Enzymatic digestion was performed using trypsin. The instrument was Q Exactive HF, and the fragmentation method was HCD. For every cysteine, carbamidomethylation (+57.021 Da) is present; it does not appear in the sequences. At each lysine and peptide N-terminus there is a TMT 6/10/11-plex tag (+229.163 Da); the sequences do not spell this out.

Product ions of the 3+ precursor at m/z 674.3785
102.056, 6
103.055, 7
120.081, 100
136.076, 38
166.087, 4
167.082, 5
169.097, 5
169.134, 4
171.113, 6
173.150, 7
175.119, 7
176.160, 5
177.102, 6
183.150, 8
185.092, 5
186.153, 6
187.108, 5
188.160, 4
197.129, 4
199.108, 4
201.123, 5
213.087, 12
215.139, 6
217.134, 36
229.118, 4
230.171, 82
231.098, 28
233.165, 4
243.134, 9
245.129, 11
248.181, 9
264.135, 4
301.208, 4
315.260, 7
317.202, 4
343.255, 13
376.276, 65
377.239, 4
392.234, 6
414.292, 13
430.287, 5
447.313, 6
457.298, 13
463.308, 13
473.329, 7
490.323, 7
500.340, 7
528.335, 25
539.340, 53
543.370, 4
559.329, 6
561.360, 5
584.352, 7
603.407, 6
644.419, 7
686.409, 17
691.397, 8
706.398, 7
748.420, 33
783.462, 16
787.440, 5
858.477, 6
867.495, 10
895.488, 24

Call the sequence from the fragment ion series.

The precursor, m/z 674.3785 with charge state 3+, has neutral mass 2020.114 Da.

y ions: C-terminus first, starting mass water plus a proton (19.018):
y1 376.276: +357.258 = K(+229.16)
y2 539.340: +163.064 = Y
y3 686.409: +147.069 = F
y4 783.462: +97.053 = P
From the final y ion to the whole peptide (MH+): 1237.66 = a gap, not read here

b ladder, read from the N-terminal end, beginning with a proton (1.007):
b1 343.255: +342.248 = L/I with the terminal +229.16
b2 457.298: +114.043 = N
b3 528.335: +71.037 = A
b4 691.397: +163.062 = Y
b5 748.420: +57.023 = G
b6 895.488: +147.068 = F

From b 895.488, y 783.462 and the neutral mass: 343.18 = a gap, not read here

From these steps alone: LNAYGF[343.18 Da]PFYK. Read L as L or I.

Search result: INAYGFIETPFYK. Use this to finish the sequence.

343.18: IET, 343.174 by calculation
Peptide mass: 2020.108 Da (calculated).

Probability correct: 99%
Peak annotations:
* 120.08 = F immonium
* 230.17 = intact tag
* 376.28 = y1
* 539.34 = y2
* 136.08 = Y immonium
* 217.13 = internal-PF-CO
* 748.42 = b5
* 231.10 = internal-ET
* 528.34 = b3
* 895.49 = b6
* 686.41 = y3
* 783.46 = y4
* 457.30 = b2
* 343.26 = b1
* 213.09 = internal-ET-H2O
* 245.13 = internal-PF
* 867.50 = a6
* 243.13 = internal-IE
* 691.40 = b4
* 500.34 = a3
* 315.26 = a1
* 392.23 = y4++
* 102.06 = E immonium
* 171.11 = internal-TP-CO
* 215.14 = internal-IE-CO
* 199.11 = internal-TP